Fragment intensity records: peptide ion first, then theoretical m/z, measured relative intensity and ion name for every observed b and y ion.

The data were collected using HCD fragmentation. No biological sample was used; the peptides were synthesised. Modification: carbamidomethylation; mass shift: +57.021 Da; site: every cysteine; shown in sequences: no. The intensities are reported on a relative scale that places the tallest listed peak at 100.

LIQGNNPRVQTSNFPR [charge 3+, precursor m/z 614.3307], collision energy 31
807.908   100 = y14++
743.879   45 = y13++
601.325   12 = y10++
227.175   7 = b2+
864.450   7 = y15++
715.368   5 = y12++
658.347   3 = y11++
355.234   2 = b3+
721.363   2 = y6+
849.421   1 = y7+

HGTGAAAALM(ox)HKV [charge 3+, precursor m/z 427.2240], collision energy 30
495.231   100 = b6+
424.194   62 = b5+
566.268   62 = b7+
383.240   28 = y3+
637.305   26 = b8+
530.276   25 = y4+
714.397   25 = y6+
643.360   22 = y5+
357.702   15 = y6++
393.221   15 = y7++
246.181   13 = y2+
353.157   13 = b4+
118.086   11 = y1+
322.183   11 = y5++
195.088   10 = b2+
785.434   9 = y7+
248.119   7 = b6++
283.638   7 = b7++
571.803   7 = y12++
750.389   6 = b9+
428.739   5 = y8++
319.156   3 = b8++

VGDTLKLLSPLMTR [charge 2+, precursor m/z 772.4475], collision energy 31
930.544   100 = y8+
817.460   86 = y7+
704.376   69 = y6+
1058.639   54 = y9+
617.344   33 = y5+
727.435   27 = b7+
486.256   24 = b5+
373.172   19 = b4+
529.823   15 = y9++
840.519   15 = b8+
272.124   12 = b3+
722.913   12 = y13++
614.351   11 = b6+
636.889   11 = y11++
1171.723   10 = y10+
175.119   9 = y1+
927.551   8 = b9+
694.403   6 = y12++
276.167   4 = y2+
586.365   4 = y10++
407.207   3 = y3+
157.097   2 = b2+
512.805   2 = b10++
1272.771   2 = y11+
520.291   1 = y4+
685.392   1 = b13++
1137.688   1 = b11+

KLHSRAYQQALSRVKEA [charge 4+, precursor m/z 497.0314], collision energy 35
492.772   100 = b8++
581.980   83 = y15+++
619.674   37 = y16+++
689.394   25 = y6+
556.802   20 = b9++
802.478   18 = y7+
501.291   17 = y9++
803.937   14 = y14++
592.320   13 = b10++
536.294   11 = y14+++
819.963   11 = b14++
873.515   10 = y8+
546.978   9 = b14+++
589.676   9 = b15+++
242.186   8 = b2+
513.955   5 = b13+++
632.690   5 = b16+++
347.193   4 = y3+
371.537   4 = b9+++
760.421   4 = y13++
328.851   3 = b8+++
334.529   3 = y9+++
401.743   3 = y7++
856.479   3 = b7+
1001.574   3 = y9+
127.087   2 = b3+++
219.098   2 = y2+
345.201   2 = y6++
379.245   2 = b3+
565.320   2 = y10++
602.362   2 = y5+
311.693   1 = b5++
395.216   1 = b10+++

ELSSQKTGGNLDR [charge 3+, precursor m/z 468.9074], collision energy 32
732.363   100 = y7+
631.316   74 = y6+
581.794   73 = y11++
430.733   34 = y8++
175.119   33 = y1+
538.278   31 = y10++
860.458   27 = y8+
403.230   21 = y3+
574.294   21 = y5+
290.146   18 = y2+
517.273   13 = y4+
243.134   9 = b2+
494.762   9 = y9++
638.336   4 = y12++
988.517   3 = y9+
202.119   2 = y3++
366.685   2 = y7++
416.214   2 = b8++
558.288   2 = b11++

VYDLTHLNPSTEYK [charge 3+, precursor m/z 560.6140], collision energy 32
709.352   100 = y12++
790.883   73 = y13++
724.351   48 = y6+
310.176   40 = y2+
544.772   36 = y9++
838.394   36 = y7+
951.478   33 = y8+
147.113   26 = y1+
595.296   23 = y10++
651.838   20 = y11++
263.139   17 = b2+
1088.537   15 = y9+
378.166   10 = b3+
439.219   8 = y3+
540.266   7 = y4+
627.298   7 = y5+
1189.585   7 = y10+
362.679   5 = y6++
476.243   2 = y8++
956.484   2 = b8+
729.357   1 = b6+

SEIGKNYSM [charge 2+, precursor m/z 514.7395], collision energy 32
217.082   100 = b2+
699.313   64 = y6+
812.397   47 = y7+
150.058   35 = y1+
237.090   20 = y2+
642.292   12 = y5+
792.389   9 = b7+
629.325   7 = b6+
406.702   6 = y7++
515.282   5 = b5+
879.421   5 = b8+
330.166   4 = b3+
387.187   2 = b4+
514.197   2 = y4+

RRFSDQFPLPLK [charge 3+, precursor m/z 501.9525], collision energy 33
574.304   100 = b9++
469.236   60 = b7++
517.762   35 = b8++
331.672   22 = b5++
147.113   20 = y1+
357.250   19 = y3+
395.701   15 = b6++
622.830   15 = b10++
679.372   14 = b11++
662.337   7 = b5+
260.197   5 = y2+
567.386   4 = y5+
937.464   2 = b7+
1147.601   2 = b9+

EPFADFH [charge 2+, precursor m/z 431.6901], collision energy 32
156.077   100 = y1+
303.145   57 = y2+
489.209   45 = y4+
636.278   33 = y5+
418.172   29 = y3+
367.169   8 = y6++
318.642   3 = y5++

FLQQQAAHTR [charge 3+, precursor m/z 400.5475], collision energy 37
555.300   100 = y5+
484.263   83 = y4+
413.226   74 = y3+
683.358   67 = y6+
276.167   59 = y2+
175.119   58 = y1+
811.417   30 = y7+
207.116   26 = y3++
242.635   11 = y4++
261.160   10 = b2+
278.154   8 = y5++
342.183   1 = y6++
517.277   1 = b4+
939.476   1 = y8+